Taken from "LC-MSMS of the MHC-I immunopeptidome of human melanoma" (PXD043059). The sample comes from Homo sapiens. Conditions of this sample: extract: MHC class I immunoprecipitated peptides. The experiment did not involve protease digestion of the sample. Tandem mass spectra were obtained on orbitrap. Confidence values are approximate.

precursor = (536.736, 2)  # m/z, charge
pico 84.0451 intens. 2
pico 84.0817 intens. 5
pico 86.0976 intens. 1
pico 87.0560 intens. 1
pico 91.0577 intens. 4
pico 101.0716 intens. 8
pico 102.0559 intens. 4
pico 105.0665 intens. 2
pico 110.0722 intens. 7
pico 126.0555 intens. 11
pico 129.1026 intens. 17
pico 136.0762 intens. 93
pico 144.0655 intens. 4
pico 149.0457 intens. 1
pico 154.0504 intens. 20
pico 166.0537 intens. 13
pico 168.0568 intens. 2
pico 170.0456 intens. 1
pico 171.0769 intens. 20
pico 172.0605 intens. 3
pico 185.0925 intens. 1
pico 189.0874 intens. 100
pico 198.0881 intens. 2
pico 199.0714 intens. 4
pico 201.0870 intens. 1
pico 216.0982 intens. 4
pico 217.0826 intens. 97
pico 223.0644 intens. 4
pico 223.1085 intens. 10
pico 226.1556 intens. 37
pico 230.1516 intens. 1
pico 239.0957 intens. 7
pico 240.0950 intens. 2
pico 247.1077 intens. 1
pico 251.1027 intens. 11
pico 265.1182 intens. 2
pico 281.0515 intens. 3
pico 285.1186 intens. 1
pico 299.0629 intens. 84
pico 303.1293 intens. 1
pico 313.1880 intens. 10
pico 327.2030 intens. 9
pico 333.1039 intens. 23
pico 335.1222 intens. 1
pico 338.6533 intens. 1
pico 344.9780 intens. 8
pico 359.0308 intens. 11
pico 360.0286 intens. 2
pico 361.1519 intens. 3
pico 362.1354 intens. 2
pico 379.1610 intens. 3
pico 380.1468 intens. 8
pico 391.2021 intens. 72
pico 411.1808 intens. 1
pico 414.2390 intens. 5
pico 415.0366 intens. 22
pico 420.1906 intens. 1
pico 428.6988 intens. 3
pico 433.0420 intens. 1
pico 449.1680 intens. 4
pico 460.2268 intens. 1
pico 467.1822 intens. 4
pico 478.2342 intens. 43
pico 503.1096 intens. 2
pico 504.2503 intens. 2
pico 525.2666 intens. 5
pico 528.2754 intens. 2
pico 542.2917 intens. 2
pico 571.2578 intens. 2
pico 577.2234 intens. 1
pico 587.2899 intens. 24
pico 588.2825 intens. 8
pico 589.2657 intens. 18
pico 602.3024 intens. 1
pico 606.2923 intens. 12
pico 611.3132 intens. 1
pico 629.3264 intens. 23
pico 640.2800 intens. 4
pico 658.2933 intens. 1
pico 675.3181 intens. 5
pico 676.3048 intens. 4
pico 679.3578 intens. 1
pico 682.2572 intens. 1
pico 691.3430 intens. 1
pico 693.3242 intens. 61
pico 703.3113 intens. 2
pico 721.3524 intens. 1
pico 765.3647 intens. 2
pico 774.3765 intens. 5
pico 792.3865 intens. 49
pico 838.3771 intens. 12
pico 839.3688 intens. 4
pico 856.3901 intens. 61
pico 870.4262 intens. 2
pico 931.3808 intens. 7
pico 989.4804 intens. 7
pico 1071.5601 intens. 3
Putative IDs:
  SEYSQSPKM(+15.99), confident, 99%
Molecular formula: C44H69N11O18S
Calculated mass: 1071.4543 Da
Explained intensity: 71%
Backbone bonds with an ion: 6 of 8
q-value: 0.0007
Marked peaks: imm E-H2O 84.0451 | imm K-NH3 84.0817 | imm Q 101.0716 | imm E 102.0559 | imm Y 136.0762 | y1 166.0537 | int(SP) 185.0925 | a2 189.0874 | int(SQ-H2O) 198.0881 | b2-H2O 199.0714 | int(SQ) 216.0982 | b2 217.0826 | int(YS-CO) 223.1085 | int(PK) 226.1556 | y2-CH4SO 230.1516 | int(YS) 251.1027 | int(SQS-H2O) 285.1186 | int(SQS) 303.1293 | int(SPK) 313.1880 | y3-CH4SO 327.2030 | y6-NH3++ 338.6533 | int(YSQ-H2O) 361.1519 | b3-H2O 362.1354 | int(YSQ) 379.1610 | b3 380.1468 | y3 391.2021 | y4-CH4SO 414.2390 | y7++ 428.6988 | b4-H2O 449.1680 | y4-H2O 460.2268 | b4 467.1822 | y4 478.2342 | y5-CH4SO 542.2917 | b5-H2O 577.2234 | y5-H2O 588.2825 | y5-NH3 589.2657 | y5 606.2923 | y6-CH4SO 629.3264 | y6-H2O 675.3181 | y6-NH3 676.3048 | y6 693.3242 | y7-CH4SO 792.3865 | y7-H2O 838.3771 | y7-NH3 839.3688 | y7 856.3901